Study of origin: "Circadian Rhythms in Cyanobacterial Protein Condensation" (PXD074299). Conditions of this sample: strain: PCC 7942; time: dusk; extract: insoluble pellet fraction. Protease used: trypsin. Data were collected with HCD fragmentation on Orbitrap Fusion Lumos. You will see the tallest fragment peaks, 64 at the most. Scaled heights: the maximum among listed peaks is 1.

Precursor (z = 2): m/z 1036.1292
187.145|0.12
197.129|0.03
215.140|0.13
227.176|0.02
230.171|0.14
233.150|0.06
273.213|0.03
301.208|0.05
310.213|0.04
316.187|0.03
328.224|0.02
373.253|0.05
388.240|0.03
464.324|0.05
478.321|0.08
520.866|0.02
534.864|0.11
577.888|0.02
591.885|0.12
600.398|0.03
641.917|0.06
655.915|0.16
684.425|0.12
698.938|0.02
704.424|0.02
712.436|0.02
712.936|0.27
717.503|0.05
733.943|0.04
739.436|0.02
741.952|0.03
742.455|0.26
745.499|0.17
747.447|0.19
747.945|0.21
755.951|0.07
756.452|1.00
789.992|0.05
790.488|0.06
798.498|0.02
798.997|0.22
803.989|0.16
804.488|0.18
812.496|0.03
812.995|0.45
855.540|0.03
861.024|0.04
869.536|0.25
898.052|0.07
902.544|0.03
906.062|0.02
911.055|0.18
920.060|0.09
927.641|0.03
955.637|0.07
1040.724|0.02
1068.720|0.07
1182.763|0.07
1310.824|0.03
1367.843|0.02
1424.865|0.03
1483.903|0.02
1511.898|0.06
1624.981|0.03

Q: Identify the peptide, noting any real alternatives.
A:
1) [TMT6plex]-ASK[TMT6plex]PLLNQGGSILTLT	0.99

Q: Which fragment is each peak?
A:
mz,ion
215.140,y(2)-H2O
227.176,internal-LL
230.171,tag ion
233.150,y(2)
273.213,a(1)
301.208,b(1)
310.213,internal-ILT-H2O
316.187,y(3)-H2O
328.224,internal-ILT
388.240,b(2)
655.915,b(8)++
684.425,b(9)++
704.424,y(7)
712.936,b(10)++
717.503,a(3)
745.499,b(3)
747.447,b(11)-H2O++
747.945,b(11)-NH3++
756.452,b(11)++
803.989,b(12)-H2O++
804.488,b(12)-NH3++
812.995,b(12)++
861.024,b(13)-NH3++
869.536,b(13)++
911.055,b(14)-H2O++
920.060,b(14)++
927.641,a(5)
955.637,b(5)
1040.724,a(6)
1068.720,b(6)
1182.763,b(7)
1310.824,b(8)
1367.843,b(9)
1424.865,b(10)
1483.903,a(11)
1511.898,b(11)
1624.981,b(12)

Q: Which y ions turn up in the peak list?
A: y2 and y7.

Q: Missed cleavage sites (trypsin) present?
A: None.

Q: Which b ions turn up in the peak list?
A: b1, b2, b3, b5, b6, b7, b8, b9, b10, b11, b12, b13 and b14.

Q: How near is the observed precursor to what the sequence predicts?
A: m/z (calc) = 1036.1300; error = -0.8 ppm.